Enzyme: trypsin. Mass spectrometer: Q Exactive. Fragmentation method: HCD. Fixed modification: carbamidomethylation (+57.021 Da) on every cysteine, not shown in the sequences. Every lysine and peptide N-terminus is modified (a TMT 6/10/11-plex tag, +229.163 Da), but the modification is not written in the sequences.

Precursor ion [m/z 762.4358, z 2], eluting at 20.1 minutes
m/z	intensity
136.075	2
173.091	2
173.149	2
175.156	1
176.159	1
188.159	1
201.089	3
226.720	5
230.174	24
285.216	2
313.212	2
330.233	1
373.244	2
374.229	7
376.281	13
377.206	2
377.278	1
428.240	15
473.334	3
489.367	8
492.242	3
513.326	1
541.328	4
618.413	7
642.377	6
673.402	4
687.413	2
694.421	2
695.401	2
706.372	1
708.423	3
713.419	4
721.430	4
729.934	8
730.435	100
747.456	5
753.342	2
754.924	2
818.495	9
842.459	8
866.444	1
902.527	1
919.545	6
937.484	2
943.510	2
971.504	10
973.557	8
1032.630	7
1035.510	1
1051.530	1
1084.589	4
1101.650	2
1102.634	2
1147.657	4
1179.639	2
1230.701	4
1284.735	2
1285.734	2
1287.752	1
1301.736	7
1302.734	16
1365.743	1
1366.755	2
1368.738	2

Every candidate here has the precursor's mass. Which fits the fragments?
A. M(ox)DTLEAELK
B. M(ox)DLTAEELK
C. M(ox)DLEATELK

Select B (M(ox)DLTAEELK). Count of matched b and y ions: 10 for A, 13 for B and 9 for C.

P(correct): 0.99
Identified fragments:
376.281,y1
489.367,y2
618.413,y3
747.456,y4
374.229,y4^2+
818.495,y5
919.545,y6
1032.630,y7
1147.657,y8
377.206,b1
492.242,b2
706.372,b4
1035.510,b7
730.435,y4-17
428.240,b2-64
541.328,b3-64
642.377,b4-64
713.419,b5-64
842.459,b6-64
971.504,b7-64
1084.589,b8-64
173.091,int. TA
201.089,int. AE
230.174,intact tag
377.278,y1 isotope